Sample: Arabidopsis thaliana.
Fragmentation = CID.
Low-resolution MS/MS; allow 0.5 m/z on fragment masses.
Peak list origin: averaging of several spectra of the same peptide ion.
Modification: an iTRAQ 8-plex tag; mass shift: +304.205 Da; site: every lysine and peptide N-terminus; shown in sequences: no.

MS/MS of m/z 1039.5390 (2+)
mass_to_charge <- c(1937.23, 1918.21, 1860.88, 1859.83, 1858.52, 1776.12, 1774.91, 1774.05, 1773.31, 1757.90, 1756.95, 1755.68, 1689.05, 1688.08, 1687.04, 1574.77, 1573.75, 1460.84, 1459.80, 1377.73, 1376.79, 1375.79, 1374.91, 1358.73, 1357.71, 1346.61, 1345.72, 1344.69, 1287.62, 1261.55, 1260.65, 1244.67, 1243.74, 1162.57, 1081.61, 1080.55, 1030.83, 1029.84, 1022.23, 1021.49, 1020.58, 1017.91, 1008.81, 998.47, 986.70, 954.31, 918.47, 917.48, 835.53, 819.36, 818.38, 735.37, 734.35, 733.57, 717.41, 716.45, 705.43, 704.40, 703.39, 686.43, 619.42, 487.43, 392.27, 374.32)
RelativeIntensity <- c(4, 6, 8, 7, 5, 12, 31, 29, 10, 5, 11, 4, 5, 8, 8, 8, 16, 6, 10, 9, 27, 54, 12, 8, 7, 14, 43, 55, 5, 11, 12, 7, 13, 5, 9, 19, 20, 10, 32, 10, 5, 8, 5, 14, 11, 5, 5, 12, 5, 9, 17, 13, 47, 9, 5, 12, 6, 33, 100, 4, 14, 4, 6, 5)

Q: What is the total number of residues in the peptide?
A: 15 residues in total.

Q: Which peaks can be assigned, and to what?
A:
703.39	y6
917.48	y8 +VD
1080.55	y9 +Y
1243.74	y10 +Y
1344.69	y11 +T
1459.80	y12 +D
1573.75	y13 +N
392.27	b1 +S
619.42	b3 +LN
734.35	b4 +D
835.53	b5 +T
998.47	b6 +Y
1260.65	b8 +YV
1375.79	b9 +D
686.43	y6-NH3
487.43	b2-H2O
716.45	b4-H2O
1357.71	b9-H2O
1358.73	b9-NH3
818.38	b5-NH3 or y7
1030.83	precursor-H2O^2
704.40	y6 iso1
735.37	b4 iso1
918.47	y8 iso1
1081.61	y9 iso1
1244.67	y10 iso1
1261.55	b8 iso1
1345.72	y11 iso1
1376.79	b9 iso1
1460.84	y12 iso1
1574.77	y13 iso1

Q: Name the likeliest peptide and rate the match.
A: SLNDTYYVDSQTVLR
Confidence: 0.99

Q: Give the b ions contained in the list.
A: b1, b3, b4, b5, b6, b8 and b9.

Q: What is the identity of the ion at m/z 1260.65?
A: It is b8 at m/z 1260.65: the first 8 residues (SLNDTYYV), charge 1+.

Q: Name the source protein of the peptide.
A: Phenylalanine--tRNA ligase, chloroplastic/mitochondrial (At3g58140, Q94K73), residues 145 to 159.